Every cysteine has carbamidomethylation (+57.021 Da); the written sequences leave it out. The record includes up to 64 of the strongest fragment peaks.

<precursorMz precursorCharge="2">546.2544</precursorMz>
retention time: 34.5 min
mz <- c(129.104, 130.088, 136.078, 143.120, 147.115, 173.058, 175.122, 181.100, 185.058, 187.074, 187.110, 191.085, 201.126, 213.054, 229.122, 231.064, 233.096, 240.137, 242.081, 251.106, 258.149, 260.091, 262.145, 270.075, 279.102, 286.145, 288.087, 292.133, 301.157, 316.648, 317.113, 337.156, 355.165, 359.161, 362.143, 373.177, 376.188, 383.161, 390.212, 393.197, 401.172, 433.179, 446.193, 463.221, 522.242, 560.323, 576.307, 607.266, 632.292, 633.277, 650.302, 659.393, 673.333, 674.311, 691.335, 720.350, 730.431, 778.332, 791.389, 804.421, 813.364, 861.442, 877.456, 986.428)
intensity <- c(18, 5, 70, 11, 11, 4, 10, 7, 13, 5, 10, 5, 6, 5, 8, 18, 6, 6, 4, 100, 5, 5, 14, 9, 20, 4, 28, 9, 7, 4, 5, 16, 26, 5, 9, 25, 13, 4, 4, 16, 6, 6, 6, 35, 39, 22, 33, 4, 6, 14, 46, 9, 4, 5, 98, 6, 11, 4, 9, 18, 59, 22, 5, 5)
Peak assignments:
mz,ion
129.104,y1-H2O
130.088,y1-NH3
147.115,y1
213.054,b2-H2O
231.064,b2
260.091,a3
262.145,y2
270.075,b3-H2O
286.145,int(N[Deamidated]GI)
288.087,b3
317.113,int(SND)
359.161,y3-NH3
373.177,a4
376.188,y3
383.161,b4-H2O
401.172,b4
446.193,y4-NH3
463.221,y4
576.307,y5
674.311,y6-NH3
691.335,y6
804.421,y7
861.442,y8
Best candidate: DN[Deamidated]GIDLSNDK
Reliability: firm, 98%
Modified residues: deamidation on N2 | Theoretical neutral mass: 1090.4778 Da | Precursor mass error: +15.0 ppm | Matched intensity: 38% | Cleavages seen: 8 of 9 | Source protein: Chaperone protein DnaK (dnaK, A0A7Z8G4H6) | Residues whose order the peaks leave open: D1-N2

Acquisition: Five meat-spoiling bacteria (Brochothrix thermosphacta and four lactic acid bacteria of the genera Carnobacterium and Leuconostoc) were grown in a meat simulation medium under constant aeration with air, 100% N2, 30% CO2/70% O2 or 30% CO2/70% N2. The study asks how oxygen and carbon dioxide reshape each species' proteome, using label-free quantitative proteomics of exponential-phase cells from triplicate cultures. Conditions of this sample: material: bacterial cells; medium: meat simulation medium; time: exponential growth phase. Protein cleavage by trypsin. Note that the data were acquired on Q Exactive HF-X with HCD fragmentation.